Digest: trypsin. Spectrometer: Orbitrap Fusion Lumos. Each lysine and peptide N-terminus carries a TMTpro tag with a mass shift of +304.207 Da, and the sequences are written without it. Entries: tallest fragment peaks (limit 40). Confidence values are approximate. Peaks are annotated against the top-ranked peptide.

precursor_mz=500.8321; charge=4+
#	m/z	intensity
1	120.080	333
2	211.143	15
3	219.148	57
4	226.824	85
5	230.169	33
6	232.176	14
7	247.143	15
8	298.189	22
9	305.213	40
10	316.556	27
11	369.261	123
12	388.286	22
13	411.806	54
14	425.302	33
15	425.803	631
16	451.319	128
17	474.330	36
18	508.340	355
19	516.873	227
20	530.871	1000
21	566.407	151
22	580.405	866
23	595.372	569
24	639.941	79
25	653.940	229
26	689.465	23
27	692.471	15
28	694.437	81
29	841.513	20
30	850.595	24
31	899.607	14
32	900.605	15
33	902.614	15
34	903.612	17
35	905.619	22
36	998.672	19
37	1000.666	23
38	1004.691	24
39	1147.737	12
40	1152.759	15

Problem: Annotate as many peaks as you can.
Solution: 451.319 = y1 +K, 508.340 = y2 +G, 595.372 = y3 +S, 298.189 = y3++, 694.437 = y4 +V, 841.513 = y5 +F, 369.261 = b1++ +K, 850.595 = b2 +I, 425.803 = b2++, 474.330 = b3++ +P, 530.871 = b4++ +L, 580.405 = b5++ +V, 653.940 = b6++ +F, 211.143 = int(IP), 219.148 = int(VF-CO), 247.143 = int(VF), 120.080 = imm(F), 305.213 = tag ion

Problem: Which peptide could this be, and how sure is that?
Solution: KIPLVFVSGK
Confidence: very high, 99%
Next best: -

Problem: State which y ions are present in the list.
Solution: y1, y2, y3, y4 and y5.

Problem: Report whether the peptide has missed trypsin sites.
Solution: The sequence shows 1: after K1.